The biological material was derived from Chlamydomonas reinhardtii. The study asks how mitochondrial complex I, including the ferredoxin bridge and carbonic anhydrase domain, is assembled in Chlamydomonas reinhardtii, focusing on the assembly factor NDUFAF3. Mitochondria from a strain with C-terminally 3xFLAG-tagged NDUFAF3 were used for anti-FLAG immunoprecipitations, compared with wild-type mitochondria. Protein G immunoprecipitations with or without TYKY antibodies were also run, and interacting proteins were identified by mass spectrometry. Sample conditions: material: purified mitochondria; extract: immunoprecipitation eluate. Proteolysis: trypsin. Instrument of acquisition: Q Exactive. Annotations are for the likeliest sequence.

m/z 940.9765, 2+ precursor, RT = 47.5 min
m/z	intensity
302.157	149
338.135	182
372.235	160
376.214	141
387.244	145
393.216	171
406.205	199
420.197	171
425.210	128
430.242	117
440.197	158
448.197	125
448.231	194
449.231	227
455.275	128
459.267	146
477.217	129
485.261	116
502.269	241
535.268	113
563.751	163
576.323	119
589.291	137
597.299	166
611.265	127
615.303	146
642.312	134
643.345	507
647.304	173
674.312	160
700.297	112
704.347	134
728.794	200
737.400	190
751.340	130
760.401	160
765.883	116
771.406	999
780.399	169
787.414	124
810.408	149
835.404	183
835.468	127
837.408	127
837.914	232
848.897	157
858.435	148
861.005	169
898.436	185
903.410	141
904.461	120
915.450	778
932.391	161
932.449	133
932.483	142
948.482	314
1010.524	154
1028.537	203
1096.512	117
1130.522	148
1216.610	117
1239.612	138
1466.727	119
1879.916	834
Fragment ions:
643.35  y6
771.41  y8
858.44  y9
915.45  y10
1028.54  y11
1216.61  y13
1466.73  y15
302.16  b3
502.27  b5
898.44  y10-NH3
449.23  y10-H2O++
1010.52  y11-H2O
835.40  b8-H2O
948.48  b9-H2O
932.45  parent-NH3++
338.14  int(SYS)
Best hit: VAMLSYSTLGSGAGPDVQK
Est. probability: 99%
Alternatives: none in contention
Mods: none
Calculated monoisotopic mass: 1879.9350 Da
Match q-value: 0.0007
Source protein: Phosphate acetyltransferase (CHLRE_17g699000v5, A0A2K3CNT9)
Position in protein: 673-691
Protein's organism: Chlamydomonas reinhardtii
Observed mass: 1879.938 Da
Order taken from the database: V1-M3, S7-T8, G12-A13, G14-K19